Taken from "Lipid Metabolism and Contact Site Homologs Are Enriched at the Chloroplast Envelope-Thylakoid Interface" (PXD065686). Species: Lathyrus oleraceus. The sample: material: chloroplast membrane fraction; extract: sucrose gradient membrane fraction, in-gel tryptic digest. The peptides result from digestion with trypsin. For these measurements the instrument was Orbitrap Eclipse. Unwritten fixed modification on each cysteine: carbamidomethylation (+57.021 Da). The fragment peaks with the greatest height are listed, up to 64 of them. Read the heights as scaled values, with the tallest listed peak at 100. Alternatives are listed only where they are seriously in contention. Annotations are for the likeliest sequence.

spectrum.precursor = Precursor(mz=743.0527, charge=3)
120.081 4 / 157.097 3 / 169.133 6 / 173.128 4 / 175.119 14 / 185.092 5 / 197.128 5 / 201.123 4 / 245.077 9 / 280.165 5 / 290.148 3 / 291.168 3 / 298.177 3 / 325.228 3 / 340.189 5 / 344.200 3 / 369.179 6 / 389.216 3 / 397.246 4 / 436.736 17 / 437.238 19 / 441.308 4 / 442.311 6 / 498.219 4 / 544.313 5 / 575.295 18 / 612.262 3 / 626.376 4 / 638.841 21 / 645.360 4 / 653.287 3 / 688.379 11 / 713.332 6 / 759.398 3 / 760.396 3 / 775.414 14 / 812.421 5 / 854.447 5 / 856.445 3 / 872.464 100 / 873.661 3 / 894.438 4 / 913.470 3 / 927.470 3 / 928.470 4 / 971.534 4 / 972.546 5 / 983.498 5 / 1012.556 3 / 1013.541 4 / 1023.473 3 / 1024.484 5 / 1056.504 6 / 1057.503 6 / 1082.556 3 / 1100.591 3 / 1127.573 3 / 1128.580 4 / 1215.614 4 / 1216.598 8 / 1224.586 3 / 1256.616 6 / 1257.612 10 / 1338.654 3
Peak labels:
  872.46 y7+
  437.24 y7++ iso1
  575.30 y4+
  436.74 y7++
  175.12 y1+
  775.41 y6+
  688.38 y5+
  245.08 int. DE
  1256.62 b13+
  169.13 int. PV-CO
  369.18 int. PGVD
  280.17 b3-H2O+
  972.55 y8+ iso1
  197.13 int. PV
  185.09 int. SP
  854.45 y7-H2O+
  544.31 b5+
  1215.61 y10+
  971.53 y8+
  173.13 a2+
  201.12 b2+
  498.22 int. PGVDE
  645.36 b6+
  397.25 b4+
  1128.58 b12+ iso1
  120.08 imm F
  344.20 int. PVF
  298.18 b3+
  157.10 int. GV
  389.22 y3+
  913.47 b10+
  759.40 b8+
  290.15 y2+
  1082.56 y9-H2O+
  856.45 b9+
  1127.57 b12+
  1012.56 b11+
  1100.59 y9+
Match: LSPVFTGGPGVDEVPSIWVDR (confident)
PTMs: none; Formula: C102H155N25O31; Monoisotopic mass: 2226.1321 Da; Bond coverage: 18 of 20; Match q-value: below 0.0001